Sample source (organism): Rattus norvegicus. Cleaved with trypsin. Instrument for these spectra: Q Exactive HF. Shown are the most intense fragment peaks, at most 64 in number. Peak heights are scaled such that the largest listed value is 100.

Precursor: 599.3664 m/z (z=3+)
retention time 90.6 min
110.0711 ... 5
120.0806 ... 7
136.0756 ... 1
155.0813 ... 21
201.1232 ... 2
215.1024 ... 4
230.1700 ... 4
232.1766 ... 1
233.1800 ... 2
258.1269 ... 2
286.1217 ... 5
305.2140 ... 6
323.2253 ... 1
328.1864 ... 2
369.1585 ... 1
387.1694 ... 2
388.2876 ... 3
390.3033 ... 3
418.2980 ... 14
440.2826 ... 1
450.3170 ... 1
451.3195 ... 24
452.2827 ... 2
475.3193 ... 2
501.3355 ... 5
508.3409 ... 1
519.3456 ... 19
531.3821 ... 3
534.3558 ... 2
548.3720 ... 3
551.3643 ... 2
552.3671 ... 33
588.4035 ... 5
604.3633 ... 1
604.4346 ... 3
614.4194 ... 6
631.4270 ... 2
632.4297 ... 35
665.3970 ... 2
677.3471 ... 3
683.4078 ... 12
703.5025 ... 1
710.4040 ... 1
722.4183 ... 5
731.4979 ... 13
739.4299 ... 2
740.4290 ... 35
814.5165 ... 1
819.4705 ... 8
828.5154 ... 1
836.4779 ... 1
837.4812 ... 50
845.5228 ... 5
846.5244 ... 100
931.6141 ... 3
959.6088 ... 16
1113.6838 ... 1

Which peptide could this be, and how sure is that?
1) [TMTpro]-LTLVDLPGMTK[TMTpro] - 99%

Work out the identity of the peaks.
b5 (846.5244); y5 (837.4812); b3 (632.4297); y4 (740.4290); y2 (552.3671); y1 (451.3195); PG internal (155.0813); b2 (519.3456); b6 (959.6088); b1 (418.2980); b4 (731.4979); y3 (683.4078); y5-H2O (819.4705); b3-H2O (614.4194); tag ion (305.2140); y4-H2O (722.4183); b2-H2O (501.3355); PGM internal (286.1217); VD internal (215.1024); a6 (931.6141); a1 (390.3033); a3 (604.4346); y2-H2O (534.3558); LVD internal (328.1864); y3-H2O (665.3970); PGMT internal (387.1694); a4 (703.5025); b8 (1113.6838); b5-H2O (828.5154)

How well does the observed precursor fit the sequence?
The m/z should be 599.3664 in theory, so the error is 0.0 ppm.

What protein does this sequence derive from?
Dynamin-1 (Dnm1, P21575), residues 132 to 142 (other genes whose proteins hold it: 1).

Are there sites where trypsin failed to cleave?
No missed cleavages.

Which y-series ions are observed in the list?
y1, y2, y3, y4 and y5.